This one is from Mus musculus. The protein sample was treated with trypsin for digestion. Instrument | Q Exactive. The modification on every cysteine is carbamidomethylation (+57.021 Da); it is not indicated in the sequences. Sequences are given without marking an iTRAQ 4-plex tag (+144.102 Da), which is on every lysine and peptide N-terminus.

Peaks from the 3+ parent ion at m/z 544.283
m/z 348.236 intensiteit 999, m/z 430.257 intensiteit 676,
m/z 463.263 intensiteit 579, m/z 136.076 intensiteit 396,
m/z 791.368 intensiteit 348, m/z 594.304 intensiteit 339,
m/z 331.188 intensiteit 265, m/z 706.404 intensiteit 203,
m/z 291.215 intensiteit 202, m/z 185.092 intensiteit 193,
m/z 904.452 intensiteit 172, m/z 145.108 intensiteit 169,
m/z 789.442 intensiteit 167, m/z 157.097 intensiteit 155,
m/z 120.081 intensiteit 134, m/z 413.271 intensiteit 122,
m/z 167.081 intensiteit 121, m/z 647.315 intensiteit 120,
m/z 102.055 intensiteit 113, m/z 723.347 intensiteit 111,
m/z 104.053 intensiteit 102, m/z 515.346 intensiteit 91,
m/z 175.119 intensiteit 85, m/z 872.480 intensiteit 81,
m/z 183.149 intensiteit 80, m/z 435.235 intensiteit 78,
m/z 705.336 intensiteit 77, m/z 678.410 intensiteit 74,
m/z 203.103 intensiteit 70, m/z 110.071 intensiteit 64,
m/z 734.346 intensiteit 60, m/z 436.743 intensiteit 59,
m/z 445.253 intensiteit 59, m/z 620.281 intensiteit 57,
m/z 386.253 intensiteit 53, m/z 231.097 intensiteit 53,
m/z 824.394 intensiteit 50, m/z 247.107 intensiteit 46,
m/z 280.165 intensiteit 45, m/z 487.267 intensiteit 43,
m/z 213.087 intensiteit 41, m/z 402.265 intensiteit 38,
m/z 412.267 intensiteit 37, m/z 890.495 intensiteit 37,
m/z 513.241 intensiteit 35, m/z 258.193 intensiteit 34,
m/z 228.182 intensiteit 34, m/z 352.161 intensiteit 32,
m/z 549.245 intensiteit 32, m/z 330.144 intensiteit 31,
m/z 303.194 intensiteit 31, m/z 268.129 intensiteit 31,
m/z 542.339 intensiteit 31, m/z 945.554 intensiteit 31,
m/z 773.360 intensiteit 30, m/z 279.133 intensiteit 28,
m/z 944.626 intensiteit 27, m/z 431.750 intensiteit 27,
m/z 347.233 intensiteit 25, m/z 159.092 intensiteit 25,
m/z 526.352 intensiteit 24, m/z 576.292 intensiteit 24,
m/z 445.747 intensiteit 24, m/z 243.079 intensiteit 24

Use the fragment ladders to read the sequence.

The uncharged mass of the precursor at m/z 544.283 (3+) is 1629.827 Da.

y series, C-terminal end first, starting from the mass of water plus a proton (19.018):
y1 291.215: +272.197 = K(+144.10)
y2 348.236: +57.021 = G
y3 463.263: +115.027 = tentatively D
y4 594.304: +131.041 = M
y5 723.347: +129.043 = E
y6 824.394: +101.047 = T
MH+ - last y ion: 806.44 = a gap (residues unknown)

b series, read from the N-terminus, beginning at a proton (1.007):
b1 331.188: +330.181 = W with the terminal +144.10
b2 430.257: +99.069 = V
b4 706.404: +276.147 = perhaps L/I + Y (order unknown)

b 706.404 plus y 824.394 differs from the neutral mass plus two protons by 101.04 = T

Putting the steps together: WV<gap 276.147>TTEM<gap 115.027>GK. This is not a full sequence.

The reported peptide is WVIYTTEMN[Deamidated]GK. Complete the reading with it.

IY weighs 276.147, for the gap of 276.147.
N[Deamidated] weighs 115.027, for the gap of 115.027.
The whole peptide comes to 1629.832 Da, against 1629.827 measured.

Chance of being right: 99%
Fragment ions: 102.055 -> immonium E, 104.053 -> immonium M, 136.076 -> immonium Y, 145.108 -> cleaved tag, 159.092 -> immonium W, 185.092 -> internal TT-H2O, 203.103 -> internal TT, 213.087 -> internal TE-H2O, 231.097 -> internal TE, 291.215 -> y1, 303.194 -> a1, 331.188 -> b1, 348.236 -> y2, 402.265 -> a2, 430.257 -> b2, 445.253 -> y3-H2O, 463.263 -> y3, 515.346 -> a3, 576.292 -> y4-H2O, 594.304 -> y4, 678.410 -> a4, 705.336 -> y5-H2O, 706.404 -> b4, 723.347 -> y5, 789.442 -> b5-H2O, 824.394 -> y6, 890.495 -> b6-H2O